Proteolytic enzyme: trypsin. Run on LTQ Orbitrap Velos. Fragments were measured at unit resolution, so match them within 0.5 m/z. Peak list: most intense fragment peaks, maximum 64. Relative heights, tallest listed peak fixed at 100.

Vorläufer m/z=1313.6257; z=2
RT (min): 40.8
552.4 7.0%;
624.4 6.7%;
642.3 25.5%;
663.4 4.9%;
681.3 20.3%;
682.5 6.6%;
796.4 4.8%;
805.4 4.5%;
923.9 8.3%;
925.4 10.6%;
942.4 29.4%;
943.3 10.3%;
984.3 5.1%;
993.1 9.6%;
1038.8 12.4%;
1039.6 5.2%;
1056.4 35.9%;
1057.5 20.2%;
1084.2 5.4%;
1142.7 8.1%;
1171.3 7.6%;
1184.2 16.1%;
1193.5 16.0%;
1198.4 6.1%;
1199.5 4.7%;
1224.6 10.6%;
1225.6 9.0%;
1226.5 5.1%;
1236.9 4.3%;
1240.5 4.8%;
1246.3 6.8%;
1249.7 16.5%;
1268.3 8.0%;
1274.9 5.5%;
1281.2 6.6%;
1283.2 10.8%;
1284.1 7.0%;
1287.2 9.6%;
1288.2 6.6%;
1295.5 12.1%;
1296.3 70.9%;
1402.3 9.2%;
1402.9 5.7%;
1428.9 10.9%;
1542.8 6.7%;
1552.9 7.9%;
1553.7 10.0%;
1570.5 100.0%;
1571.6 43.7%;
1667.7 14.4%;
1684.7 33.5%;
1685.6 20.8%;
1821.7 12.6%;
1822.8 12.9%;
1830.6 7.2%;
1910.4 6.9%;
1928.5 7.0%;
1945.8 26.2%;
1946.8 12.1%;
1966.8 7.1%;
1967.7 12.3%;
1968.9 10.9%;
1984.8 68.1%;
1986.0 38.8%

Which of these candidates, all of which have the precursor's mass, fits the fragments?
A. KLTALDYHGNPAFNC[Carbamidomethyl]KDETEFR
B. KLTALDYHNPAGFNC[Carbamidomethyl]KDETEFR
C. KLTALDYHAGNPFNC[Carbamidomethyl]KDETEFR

B.

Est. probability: 0.99
Labelled peaks: [(624.4, "b6-H2O"), (642.3, "b6"), (663.4, "y5-H2O"), (681.3, "y5"), (682.5, "y5 isotope"), (796.4, "y6"), (805.4, "b7"), (925.4, "b8-NH3"), (942.4, "b8"), (943.3, "b8 isotope"), (993.1, "y16++"), (1056.4, "b9"), (1057.5, "b9 isotope"), (1084.2, "y8"), (1142.7, "y19++"), (1193.5, "y20++"), (1198.4, "y9"), (1199.5, "y9 isotope"), (1224.6, "b11"), (1225.6, "b11 isotope"), (1240.5, "y21-H2O++"), (1249.7, "y21++"), (1402.3, "y11"), (1542.8, "b14"), (1553.7, "y13-NH3"), (1570.5, "y13"), (1571.6, "y13 isotope"), (1667.7, "y14-NH3"), (1684.7, "y14"), (1685.6, "y14 isotope"), (1821.7, "y15"), (1822.8, "y15 isotope"), (1830.6, "b16"), (1945.8, "b17"), (1946.8, "b17 isotope"), (1966.8, "y16-H2O"), (1967.7, "y16-NH3"), (1984.8, "y16"), (1986.0, "y16 isotope")]